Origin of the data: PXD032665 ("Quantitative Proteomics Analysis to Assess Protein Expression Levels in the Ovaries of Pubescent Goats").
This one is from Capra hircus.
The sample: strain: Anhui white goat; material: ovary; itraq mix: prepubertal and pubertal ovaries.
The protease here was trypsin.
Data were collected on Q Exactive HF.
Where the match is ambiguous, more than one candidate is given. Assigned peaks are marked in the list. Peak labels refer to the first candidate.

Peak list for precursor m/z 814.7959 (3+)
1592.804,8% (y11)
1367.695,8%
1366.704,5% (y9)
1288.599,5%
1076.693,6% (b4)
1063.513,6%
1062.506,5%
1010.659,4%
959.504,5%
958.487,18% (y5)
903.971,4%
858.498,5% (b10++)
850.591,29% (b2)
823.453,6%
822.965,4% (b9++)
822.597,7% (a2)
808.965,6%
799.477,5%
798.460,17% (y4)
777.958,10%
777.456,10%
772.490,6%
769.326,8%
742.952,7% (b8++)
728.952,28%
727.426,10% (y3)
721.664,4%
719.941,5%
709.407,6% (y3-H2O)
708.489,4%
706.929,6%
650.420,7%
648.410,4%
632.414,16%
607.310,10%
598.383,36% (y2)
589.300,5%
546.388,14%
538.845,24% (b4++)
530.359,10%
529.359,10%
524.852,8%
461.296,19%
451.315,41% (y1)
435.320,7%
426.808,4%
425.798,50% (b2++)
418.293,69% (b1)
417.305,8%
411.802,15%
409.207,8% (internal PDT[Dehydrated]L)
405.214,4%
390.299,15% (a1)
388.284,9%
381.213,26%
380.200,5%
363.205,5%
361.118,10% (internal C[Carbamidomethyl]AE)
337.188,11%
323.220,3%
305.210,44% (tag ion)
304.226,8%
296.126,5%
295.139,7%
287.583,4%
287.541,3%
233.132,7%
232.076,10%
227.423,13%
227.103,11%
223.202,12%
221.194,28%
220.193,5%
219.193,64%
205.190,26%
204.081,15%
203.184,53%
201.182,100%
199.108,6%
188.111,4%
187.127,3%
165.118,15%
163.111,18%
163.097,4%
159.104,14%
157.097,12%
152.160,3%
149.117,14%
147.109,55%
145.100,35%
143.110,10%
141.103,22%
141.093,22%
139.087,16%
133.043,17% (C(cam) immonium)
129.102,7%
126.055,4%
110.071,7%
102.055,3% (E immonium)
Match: [iTRAQ8plex]-LK[iTRAQ8plex]PEPDT[Dehydrated]LC[Carbamidomethyl]AEFK[iTRAQ8plex]
Match probability: 55%
Other possibilities: [iTRAQ8plex]-LK[iTRAQ8plex]PEPD[Dehydrated]TLC[Carbamidomethyl]AEFK[iTRAQ8plex] (confidence 30%)